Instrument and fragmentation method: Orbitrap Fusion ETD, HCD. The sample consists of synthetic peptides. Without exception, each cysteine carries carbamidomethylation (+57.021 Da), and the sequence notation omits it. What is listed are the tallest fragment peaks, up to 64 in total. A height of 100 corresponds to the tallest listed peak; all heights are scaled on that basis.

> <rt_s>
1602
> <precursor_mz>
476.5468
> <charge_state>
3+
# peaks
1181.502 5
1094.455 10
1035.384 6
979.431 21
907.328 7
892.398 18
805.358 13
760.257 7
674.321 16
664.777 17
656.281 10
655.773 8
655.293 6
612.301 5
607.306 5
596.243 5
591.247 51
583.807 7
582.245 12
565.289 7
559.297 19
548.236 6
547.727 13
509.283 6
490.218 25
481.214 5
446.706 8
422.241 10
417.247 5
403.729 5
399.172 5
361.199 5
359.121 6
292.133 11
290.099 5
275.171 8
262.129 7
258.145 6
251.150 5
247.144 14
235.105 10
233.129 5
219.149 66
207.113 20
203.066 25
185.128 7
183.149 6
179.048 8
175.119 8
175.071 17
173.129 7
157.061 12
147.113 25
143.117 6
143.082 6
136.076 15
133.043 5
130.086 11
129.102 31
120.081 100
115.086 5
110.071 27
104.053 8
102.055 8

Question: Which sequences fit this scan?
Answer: VFSDSSMDHFQK
Estimated confidence: 0.99
Could also be: none found

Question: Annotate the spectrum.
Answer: 104.053: M immonium | 110.071: H immonium | 120.081: F immonium | 129.102: y1-18 | 130.086: y1-17 | 147.113: y1 | 157.061: int. SS-18 | 175.071: int. SS | 203.066: int. SD | 207.113: int. FS-28 | 219.149: a2 | 235.105: int. FS | 247.144: b2 | 258.145: y2-17 | 275.171: y2 | 290.099: int. SDS | 422.241: y3 | 446.706: y7(2+) | 481.214: y8-18(2+) | 490.218: y8(2+) | 547.727: y9(2+) | 548.236: y9(2+) M+1 | 559.297: y4 | 582.245: y10-18(2+) | 591.247: y10(2+) | 655.773: y11-18(2+) | 656.281: y11-18(2+) M+1 | 664.777: y11(2+) | 674.321: y5 | 805.358: y6 | 892.398: y7 | 979.431: y8 | 1094.455: y9 | 1181.502: y10